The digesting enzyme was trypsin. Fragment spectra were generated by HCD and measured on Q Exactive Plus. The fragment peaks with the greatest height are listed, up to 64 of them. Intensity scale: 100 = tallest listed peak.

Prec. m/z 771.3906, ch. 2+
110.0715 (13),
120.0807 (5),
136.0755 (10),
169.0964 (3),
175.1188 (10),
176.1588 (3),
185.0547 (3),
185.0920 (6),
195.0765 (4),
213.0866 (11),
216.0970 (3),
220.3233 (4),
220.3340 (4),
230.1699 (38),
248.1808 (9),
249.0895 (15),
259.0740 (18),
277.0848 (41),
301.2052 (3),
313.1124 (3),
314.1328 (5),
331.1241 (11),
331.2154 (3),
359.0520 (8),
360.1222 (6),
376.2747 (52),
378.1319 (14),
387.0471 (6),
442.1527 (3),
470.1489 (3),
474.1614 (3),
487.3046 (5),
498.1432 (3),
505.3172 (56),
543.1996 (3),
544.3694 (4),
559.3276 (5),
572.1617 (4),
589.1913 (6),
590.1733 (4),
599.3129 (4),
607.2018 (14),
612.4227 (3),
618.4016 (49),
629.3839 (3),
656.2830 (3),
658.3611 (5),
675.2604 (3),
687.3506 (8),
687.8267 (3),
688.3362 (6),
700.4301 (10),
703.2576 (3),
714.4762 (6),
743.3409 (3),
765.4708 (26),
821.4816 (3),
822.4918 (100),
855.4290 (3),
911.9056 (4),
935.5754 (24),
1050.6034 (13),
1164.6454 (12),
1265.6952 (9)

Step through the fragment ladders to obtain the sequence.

Since the precursor at m/z 771.3906 has charge 2+, its neutral mass is 1540.767 Da.

Beginning at water plus a proton (19.018), read the y ions from the C-terminus:
y1 376.2747: +357.2569 = K(+229.16)
y2 505.3172: +129.0425 = E
y3 618.4016: +113.0844 = L/I
y4 765.4708: +147.0692 = F
y5 822.4918: +57.0210 = G
y6 935.5754: +113.0836 = L/I
y7 1050.6034: +115.0280 = D
y8 1164.6454: +114.0420 = N
y9 1265.6952: +101.0498 = T
Last y ion to whole peptide (MH+): 276.08 = possibly E + M(+15.99)

Here is the b series, read from the N-terminus and starting from a proton (1.007):
b2 277.0848: +276.0775 = possibly E + M(+15.99)
b3 378.1319: +101.0471 = T
b5 607.2018: +229.0699 = possibly D + N

Putting the steps together: {276.0775}TNDLGFLEK[TMT6plex]. This is not a full sequence. Each L may be isoleucine.

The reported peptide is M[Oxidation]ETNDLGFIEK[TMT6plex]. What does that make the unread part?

The gap of 276.0775 is M[Oxidation]E, calculated 276.078.
Calculated mass 1540.765 Da; observed 1540.767 Da.

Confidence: confident, 99%
Matched peaks:
- y1, 376.2747
- y2, 505.3172
- y3, 618.4016
- y4, 765.4708
- y5, 822.4918
- y6, 935.5754
- y7, 1050.6034
- y8, 1164.6454
- y9, 1265.6952
- b2, 277.0848
- b3, 378.1319
- b5, 607.2018
- y2-H2O, 487.3046
- b2-CH4SO, 213.0866
- b2-H2O, 259.0740
- b3-CH4SO, 314.1328
- b3-H2O, 360.1222
- b4-H2O, 474.1614
- b5-H2O, 589.1913
- b5-NH3, 590.1733
- b6-CH4SO, 656.2830
- b6-NH3, 703.2576
- a2, 249.0895
- internal TN, 216.0970
- internal TND-H2O, 313.1124
- internal TND, 331.1241
- Imm-F, 120.0807
- cleaved tag, 230.1699